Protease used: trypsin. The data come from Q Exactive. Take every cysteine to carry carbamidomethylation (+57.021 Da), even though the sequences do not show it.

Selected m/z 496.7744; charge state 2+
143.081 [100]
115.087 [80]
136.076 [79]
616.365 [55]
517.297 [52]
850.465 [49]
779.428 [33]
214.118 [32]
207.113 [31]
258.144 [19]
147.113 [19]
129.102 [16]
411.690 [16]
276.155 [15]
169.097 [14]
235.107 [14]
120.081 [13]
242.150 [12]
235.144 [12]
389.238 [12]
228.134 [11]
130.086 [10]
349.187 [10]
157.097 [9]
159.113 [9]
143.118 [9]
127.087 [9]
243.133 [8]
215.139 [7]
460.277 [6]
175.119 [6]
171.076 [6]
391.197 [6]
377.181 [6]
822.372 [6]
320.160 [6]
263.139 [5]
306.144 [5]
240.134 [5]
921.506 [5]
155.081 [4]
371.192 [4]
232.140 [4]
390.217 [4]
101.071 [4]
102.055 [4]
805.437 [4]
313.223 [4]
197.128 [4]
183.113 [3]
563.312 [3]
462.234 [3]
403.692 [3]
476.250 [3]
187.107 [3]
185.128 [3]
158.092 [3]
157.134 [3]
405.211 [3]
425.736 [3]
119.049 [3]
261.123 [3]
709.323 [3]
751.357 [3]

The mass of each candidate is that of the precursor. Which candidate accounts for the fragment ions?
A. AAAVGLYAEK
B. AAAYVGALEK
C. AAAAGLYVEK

Candidate B. Matched fragment ions of the b and y series: 9 for A, 15 for B and 9 for C.

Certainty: secure
Labelled peaks: 143.081: b2; 115.087: a2; 136.076: Imm-Y; 616.365: y6; 517.297: y5; 850.465: y8; 779.428: y7; 214.118: b3; 207.113: int. AY-CO; 258.144: y2-H2O; 147.113: y1; 129.102: y1-H2O; 276.155: y2; 235.107: int. AY; 242.150: int. GAL; 235.144: int. YV-CO; 389.238: y3; 228.134: int. VGA; 130.086: y1-NH3; 349.187: a4; 157.097: int. VG; 243.133: int. LE; 215.139: int. LE-CO; 460.277: y4; 391.197: int. AYVG; 377.181: b4; 320.160: int. YVG; 263.139: int. YV; 306.144: int. AAY; 921.506: y9; 371.192: int. GALE; 390.217: y7++; 102.055: Imm-E; 476.250: b5; 185.128: int. AL; 157.134: int. AL-CO; 405.211: int. AAYV; 425.736: y8++